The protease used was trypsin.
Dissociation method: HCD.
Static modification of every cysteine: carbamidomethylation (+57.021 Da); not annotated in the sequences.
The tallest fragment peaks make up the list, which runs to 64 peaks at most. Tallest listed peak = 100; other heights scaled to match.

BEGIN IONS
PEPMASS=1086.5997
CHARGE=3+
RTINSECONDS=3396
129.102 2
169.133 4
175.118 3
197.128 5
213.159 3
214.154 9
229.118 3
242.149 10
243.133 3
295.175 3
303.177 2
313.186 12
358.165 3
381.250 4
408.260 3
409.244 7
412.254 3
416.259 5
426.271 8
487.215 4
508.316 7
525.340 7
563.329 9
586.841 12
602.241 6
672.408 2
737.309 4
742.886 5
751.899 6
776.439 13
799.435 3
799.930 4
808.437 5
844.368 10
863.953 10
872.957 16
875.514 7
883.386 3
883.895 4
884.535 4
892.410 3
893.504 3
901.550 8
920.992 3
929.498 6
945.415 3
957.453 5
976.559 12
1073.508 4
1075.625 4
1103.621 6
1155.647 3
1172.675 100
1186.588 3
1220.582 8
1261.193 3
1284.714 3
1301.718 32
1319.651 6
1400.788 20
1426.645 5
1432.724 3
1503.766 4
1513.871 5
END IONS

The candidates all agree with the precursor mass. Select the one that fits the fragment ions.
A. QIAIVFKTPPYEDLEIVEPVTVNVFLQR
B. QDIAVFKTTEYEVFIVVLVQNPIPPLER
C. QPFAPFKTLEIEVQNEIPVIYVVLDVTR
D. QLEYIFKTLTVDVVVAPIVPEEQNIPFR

A
Matches among the b and y ions: 23 for A, 1 for B, 1 for C and 2 for D.

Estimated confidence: almost certain
Annotated peaks: 1172.675 = y10, 1301.718 = y11, 1400.788 = y12, 872.957 = b15++, 776.439 = y6, 976.559 = y8, 313.186 = b3, 586.841 = y10++, 863.953 = b15-H2O++, 242.149 = b2, 214.154 = a2, 563.329 = y4, 901.550 = b8, 426.271 = b4, 409.244 = b4-NH3, 875.514 = y7, 508.316 = b5-NH3, 525.340 = b5, 929.498 = b16++, 751.899 = b13++, 602.241 = internal-PPYED, 742.886 = b13-H2O++, 197.128 = internal-PV, 808.437 = b14++, 416.259 = y3, 1513.871 = y13, 799.930 = b14-NH3++, 487.215 = internal-PPYE, 1075.625 = y9, 169.133 = internal-PV-CO, 175.118 = y1, 408.260 = b4-H2O, 920.992 = b16-NH3++, 295.175 = b3-H2O, 229.118 = internal-DL, 1155.647 = y10-NH3, 243.133 = internal-LE, 213.159 = internal-IV, 799.435 = b14-H2O++, 303.177 = y2, 672.408 = b6